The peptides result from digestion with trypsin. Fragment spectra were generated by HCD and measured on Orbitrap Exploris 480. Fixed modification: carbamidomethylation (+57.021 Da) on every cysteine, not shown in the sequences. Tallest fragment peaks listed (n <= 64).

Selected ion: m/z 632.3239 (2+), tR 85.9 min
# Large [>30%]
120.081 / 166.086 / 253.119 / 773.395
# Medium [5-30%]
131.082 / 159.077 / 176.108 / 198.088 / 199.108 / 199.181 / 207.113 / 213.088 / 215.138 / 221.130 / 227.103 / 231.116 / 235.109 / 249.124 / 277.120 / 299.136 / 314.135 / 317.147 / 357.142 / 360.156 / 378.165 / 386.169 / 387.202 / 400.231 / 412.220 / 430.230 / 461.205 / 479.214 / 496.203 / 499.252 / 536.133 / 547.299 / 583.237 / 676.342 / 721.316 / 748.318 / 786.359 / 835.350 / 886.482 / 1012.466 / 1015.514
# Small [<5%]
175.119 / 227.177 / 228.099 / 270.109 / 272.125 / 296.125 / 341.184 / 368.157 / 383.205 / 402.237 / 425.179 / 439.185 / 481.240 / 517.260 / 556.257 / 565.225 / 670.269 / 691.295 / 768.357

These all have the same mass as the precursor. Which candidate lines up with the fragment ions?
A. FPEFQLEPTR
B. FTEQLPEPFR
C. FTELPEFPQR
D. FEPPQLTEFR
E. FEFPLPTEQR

C

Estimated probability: 0.99
Peak assignments: [(773.40, "y6"), (120.08, "imm. F"), (227.10, "int(PE)"), (231.12, "b2-H2O"), (360.16, "b3-H2O"), (1015.51, "y8"), (547.30, "y4"), (378.17, "b3"), (221.13, "a2"), (886.48, "y7"), (249.12, "b2"), (387.20, "y6++"), (400.23, "y3"), (199.11, "int(PE-CO)"), (676.34, "y5"), (277.12, "int(EF)"), (175.12, "y1"), (383.21, "y3-NH3")]